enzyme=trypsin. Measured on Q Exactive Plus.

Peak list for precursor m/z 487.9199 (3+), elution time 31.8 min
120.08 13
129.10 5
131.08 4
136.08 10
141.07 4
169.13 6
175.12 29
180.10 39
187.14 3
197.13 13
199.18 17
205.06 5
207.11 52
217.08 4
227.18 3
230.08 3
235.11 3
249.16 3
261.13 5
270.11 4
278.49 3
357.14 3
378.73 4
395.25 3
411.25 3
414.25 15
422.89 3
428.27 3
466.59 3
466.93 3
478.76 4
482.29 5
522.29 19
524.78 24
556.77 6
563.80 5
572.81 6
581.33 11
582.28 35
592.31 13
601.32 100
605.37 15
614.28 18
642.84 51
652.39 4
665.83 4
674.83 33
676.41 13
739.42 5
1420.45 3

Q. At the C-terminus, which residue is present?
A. Arginine, R.

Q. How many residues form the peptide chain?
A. 14 residues.

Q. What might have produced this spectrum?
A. IM(ox)GTSEASGLAPRR
Est. probability: 99%

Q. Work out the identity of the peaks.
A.
175.12: y1
197.13: b2-CH4SO
261.13: b2
378.73: y7(2+)
411.25: y3-NH3
414.25: y8(2+)
428.27: y3
466.59: parent-CH4SO(3+)
478.76: y9(2+)
482.29: y4-NH3
522.29: y10(2+)
563.80: y11-H2O(2+)
572.81: y11(2+)
592.31: y12-H2O(2+)
601.32: y12(2+)
642.84: y13-CH4SO(2+)
652.39: y6-NH3
665.83: y13-H2O(2+)
674.83: y13(2+)
739.42: y7-NH3

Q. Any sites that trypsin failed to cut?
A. 1 skipped, after R13.

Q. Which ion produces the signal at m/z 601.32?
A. Assignment for m/z 601.32: y12(2+), i.e. the last 12 residues (GTSEASGLAPRR), charge 2+.

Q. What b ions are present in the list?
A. b2.

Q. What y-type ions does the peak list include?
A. y1, y3, y7, y8, y9, y10, y11, y12 and y13.